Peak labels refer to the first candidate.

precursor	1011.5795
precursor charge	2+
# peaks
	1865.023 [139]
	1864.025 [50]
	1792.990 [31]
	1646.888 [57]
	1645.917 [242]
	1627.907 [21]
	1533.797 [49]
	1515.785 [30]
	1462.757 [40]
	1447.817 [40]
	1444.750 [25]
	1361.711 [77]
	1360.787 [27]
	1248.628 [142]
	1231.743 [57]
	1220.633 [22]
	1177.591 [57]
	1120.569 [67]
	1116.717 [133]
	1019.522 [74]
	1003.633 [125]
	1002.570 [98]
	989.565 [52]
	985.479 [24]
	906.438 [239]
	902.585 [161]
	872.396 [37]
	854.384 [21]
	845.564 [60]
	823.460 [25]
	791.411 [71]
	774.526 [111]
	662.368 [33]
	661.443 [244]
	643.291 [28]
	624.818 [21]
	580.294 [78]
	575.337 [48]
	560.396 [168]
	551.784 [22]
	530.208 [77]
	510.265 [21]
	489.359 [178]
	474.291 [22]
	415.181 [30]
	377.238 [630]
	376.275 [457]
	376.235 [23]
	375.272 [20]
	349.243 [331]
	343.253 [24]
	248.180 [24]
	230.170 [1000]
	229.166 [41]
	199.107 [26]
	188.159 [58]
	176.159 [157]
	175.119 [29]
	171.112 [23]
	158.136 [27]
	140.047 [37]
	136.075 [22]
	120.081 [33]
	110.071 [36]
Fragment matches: y1 376.28, y2 489.36, y3 560.40, y4 661.44, y5 774.53, y6 845.56, y7 902.59, y8 1003.63, y9 1116.72, y10 1231.74, y11 1360.79, y12 1447.82, y14 1645.92, y14++ 823.46, b1 377.24, b2 474.29, b3 575.34, b4 662.37, b5 791.41, b6 906.44, b7 1019.52, b8 1120.57, b9 1177.59, b10 1248.63, b11 1361.71, b12 1462.76, b13 1533.80, b14 1646.89, y14-H2O 1627.91, b12-H2O 1444.75, b13-H2O 1515.79, a1 349.24, a10 1220.63, precursor-H2O++ 1002.57, internal PT-CO 171.11, internal PT 199.11, internal PTSE 415.18, internal PTSED 530.21, internal PTSEDL 643.29, immonium F 120.08, whole tag 230.17
Candidate peptides:
1. [TMT6plex]-FPTSEDLTGAITAIK[TMT6plex] 0.99
Monoisotopic mass: 2021.1451 Da
Precursor mass error: -0.3 ppm
Matched intensity: 84%
Cleavages seen: 14 of 14
Observed mass: 2021.144 Da
Order taken from the database: none

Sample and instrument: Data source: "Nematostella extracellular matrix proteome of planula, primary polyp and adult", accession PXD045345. Species of origin: Nematostella vectensis. Conditions of this sample: material: decellularized mesoglea (extracellular matrix). Digestion protease: trypsin. Data acquired on Q Exactive.